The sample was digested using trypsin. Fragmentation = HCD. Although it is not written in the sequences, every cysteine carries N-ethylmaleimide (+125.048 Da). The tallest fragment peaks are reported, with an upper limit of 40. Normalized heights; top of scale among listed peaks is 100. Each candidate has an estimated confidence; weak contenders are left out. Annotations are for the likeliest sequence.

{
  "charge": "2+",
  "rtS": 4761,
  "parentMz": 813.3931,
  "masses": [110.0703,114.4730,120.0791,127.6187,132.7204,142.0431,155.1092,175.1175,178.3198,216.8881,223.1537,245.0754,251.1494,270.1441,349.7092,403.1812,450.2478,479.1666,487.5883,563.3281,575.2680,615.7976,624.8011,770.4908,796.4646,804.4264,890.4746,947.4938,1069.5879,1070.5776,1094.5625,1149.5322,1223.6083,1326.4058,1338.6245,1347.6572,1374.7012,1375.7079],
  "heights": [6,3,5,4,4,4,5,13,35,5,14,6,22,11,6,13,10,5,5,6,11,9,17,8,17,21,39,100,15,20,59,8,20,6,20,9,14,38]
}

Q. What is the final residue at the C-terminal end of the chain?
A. Arginine, i.e. R.

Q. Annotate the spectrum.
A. 175.1175: y(1), 450.2478: y(3), 563.3281: y(4), 890.4746: y(7), 947.4938: y(8), 1094.5625: y(9), 1223.6083: y(10), 1338.6245: y(11), 403.1812: b(4), 270.1441: b(3)-H2O, 245.0754: int DE, 120.0791: imm(F)

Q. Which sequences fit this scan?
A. SSLDEFGPETLFQR
P(correct): 99%

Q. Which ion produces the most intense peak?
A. Peak m/z 947.4938 -> y(8): the last 8 residues (GPETLFQR), charge 1+.

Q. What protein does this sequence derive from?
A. 2-oxoglutarate dehydrogenase, mitochondrial (Rt10032_c10g4322, A0A511KK61, Rhodotorula toruloides), residues 1106 to 1119; it is shared, with other genes numbering 3.

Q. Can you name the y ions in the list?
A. y1, y3, y4, y7, y8, y9, y10 and y11.